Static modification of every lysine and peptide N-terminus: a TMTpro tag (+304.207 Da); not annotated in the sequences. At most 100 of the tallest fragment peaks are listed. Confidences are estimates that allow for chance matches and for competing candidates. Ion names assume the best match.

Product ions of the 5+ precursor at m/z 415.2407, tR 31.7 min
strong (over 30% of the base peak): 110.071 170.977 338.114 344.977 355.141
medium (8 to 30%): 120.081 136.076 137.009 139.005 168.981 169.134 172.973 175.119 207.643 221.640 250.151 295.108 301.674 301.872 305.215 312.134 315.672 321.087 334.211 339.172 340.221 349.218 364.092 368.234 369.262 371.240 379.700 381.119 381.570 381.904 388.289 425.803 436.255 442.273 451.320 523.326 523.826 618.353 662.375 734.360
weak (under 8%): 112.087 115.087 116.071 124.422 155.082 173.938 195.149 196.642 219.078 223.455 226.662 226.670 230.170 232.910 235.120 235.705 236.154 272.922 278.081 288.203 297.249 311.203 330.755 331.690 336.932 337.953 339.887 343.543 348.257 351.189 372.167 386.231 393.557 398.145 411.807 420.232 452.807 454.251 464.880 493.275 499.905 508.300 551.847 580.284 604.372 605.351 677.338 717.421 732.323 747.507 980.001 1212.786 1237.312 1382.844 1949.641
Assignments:
ion	m/z
y1+ +R	175.12
y2+ +L	288.20
y7++	420.23
b1++ +K	369.26
b2++ +L	425.80
b4++ +HD	551.85
b4+++	368.23
y3-CH4SO+	371.24
y4-CH4SO+	508.30
y5-CH4SO+	605.35
y6-CH4SO+	662.38
immonium H	110.07
immonium R-NH3	112.09
intact tag	305.22
First choice: KLHDMLGPHM[+15.9949]LR
Conf.: good
Other candidates: KLHDM[+15.9949]LGPHMLR, speculative
The fragments leave the site open.
Error: -0.4 ppm
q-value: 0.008
Source protein: Chromodomain-helicase-DNA-binding protein 4 (CHD4, Q14839)
Residues: 945-956
Organism: Homo sapiens

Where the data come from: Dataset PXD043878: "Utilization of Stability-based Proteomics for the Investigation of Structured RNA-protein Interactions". The material is from Homo sapiens. Protein digestion was performed with trypsin. Acquired on Orbitrap Exploris 480 with HCD.